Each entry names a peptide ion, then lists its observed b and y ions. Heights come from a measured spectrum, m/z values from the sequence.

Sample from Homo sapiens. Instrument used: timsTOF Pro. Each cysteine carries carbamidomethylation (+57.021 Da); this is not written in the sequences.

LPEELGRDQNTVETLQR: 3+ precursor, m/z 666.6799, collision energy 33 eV
1. (303.1775 : 58) y2
2. (340.1867 : 67) b3
3. (469.2293 : 16) b4
4. (517.3093 : 73) y4
5. (576.7858 : 87) b10(2+)
6. (582.3134 : 42) b5
7. (646.3519 : 92) y5
8. (708.8632 : 100) y12(2+)
9. (745.4203 : 64) y6
10. (765.4052 : 25) y13(2+)
11. (791.8890 : 68) b14(2+)
12. (829.9265 : 50) y14(2+)
13. (846.4680 : 50) y7
14. (894.4478 : 39) y15(2+)
15. (942.9741 : 76) y16(2+)
16. (1038.5215 : 32) b9

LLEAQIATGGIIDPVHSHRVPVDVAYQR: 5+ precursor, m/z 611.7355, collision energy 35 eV
1. (356.2180 : 91) b3
2. (427.2551 : 51) b4
3. (537.2780 : 69) y4
4. (555.3137 : 38) b5
5. (601.8356 : 74) y10(2+)
6. (636.3464 : 19) y5
7. (668.3978 : 32) b6
8. (670.3651 : 74) y11(2+)
9. (713.8811 : 46) y12(2+)
10. (739.4349 : 38) b7
11. (782.4106 : 100) y13(2+)
12. (850.4418 : 77) y7
13. (880.4712 : 45) y15(2+)
14. (937.9846 : 60) y16(2+)
15. (947.4945 : 63) y8

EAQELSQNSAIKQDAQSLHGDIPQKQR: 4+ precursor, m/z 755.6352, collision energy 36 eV
1. (458.1881 : 67) b4
2. (539.7913 : 71) y9(2+)
3. (571.2722 : 65) b5
4. (596.3333 : 67) y10(2+)
5. (656.3839 : 46) y5
6. (739.3972 : 48) y13(2+)
7. (769.4679 : 42) y6
8. (860.9399 : 100) y15(2+)
9. (884.4948 : 18) y7
10. (924.9874 : 43) y16(2+)
11. (941.5163 : 29) y8
12. (1060.5640 : 44) y19(2+)
13. (1068.5194 : 56) b20(2+)
14. (1117.5854 : 96) y20(2+)
15. (1406.7499 : 39) y12

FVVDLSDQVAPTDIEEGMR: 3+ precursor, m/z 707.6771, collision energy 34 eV
1. (461.2395 : 53) b4
2. (492.2235 : 54) y4
3. (524.2424 : 70) y9(2+)
4. (559.7610 : 38) y10(2+)
5. (574.3235 : 78) b5
6. (609.2952 : 53) y11(2+)
7. (621.2661 : 27) y5
8. (661.3555 : 43) b6
9. (734.3502 : 24) y6
10. (774.3539 : 32) y14(2+)
11. (776.3825 : 74) b7
12. (849.3771 : 66) y7
13. (904.4411 : 100) b8
14. (950.4247 : 15) y8
15. (1003.5095 : 8) b9
16. (1047.4775 : 68) y9
17. (1118.5146 : 33) y10
18. (1217.5830 : 13) y11

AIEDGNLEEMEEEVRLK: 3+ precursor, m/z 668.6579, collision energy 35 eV
1. (416.2980 : 52) y3
2. (515.3664 : 82) y4
3. (581.7922 : 64) y9(2+)
4. (644.4090 : 49) y5
5. (646.3135 : 38) y10(2+)
6. (702.8556 : 45) y11(2+)
7. (773.4516 : 58) y6
8. (788.3878 : 44) y13(2+)
9. (845.9012 : 100) y14(2+)
10. (902.4942 : 52) y7
11. (910.4225 : 70) y15(2+)
12. (966.9646 : 69) y16(2+)
13. (1033.5347 : 21) y8
14. (1162.5773 : 21) y9
15. (1291.6199 : 40) y10

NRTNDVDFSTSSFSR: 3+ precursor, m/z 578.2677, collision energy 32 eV
1. (409.2194 : 80) y3
2. (486.2419 : 100) b4
3. (496.2514 : 67) y4
4. (583.2834 : 74) y5
5. (601.2689 : 79) b5
6. (684.3311 : 83) y6
7. (700.3373 : 99) b6
8. (736.3260 : 39) b13(2+)
9. (771.3632 : 78) y7
10. (815.3642 : 94) b7
11. (918.4316 : 62) y8
12. (962.4326 : 60) b8
13. (1033.4585 : 50) y9
14. (1049.4647 : 74) b9

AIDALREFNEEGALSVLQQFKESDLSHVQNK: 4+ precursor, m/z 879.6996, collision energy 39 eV
1. (515.7695 : 80) b9(2+)
2. (580.2908 : 67) b10(2+)
3. (625.3416 : 67) y5
4. (640.3777 : 51) b6
5. (644.8120 : 48) b11(2+)
6. (673.3228 : 100) b12(2+)
7. (708.8413 : 62) b13(2+)
8. (769.4203 : 14) b7
9. (825.4577 : 49) y7
10. (914.9756 : 58) b17(2+)
11. (950.4998 : 60) y16(2+)
12. (994.0158 : 59) y17(2+)
13. (1027.5167 : 22) y9
14. (1030.5316 : 54) b9
15. (1050.5579 : 47) y18(2+)
16. (1114.5872 : 32) y20(2+)
17. (1159.5742 : 32) b10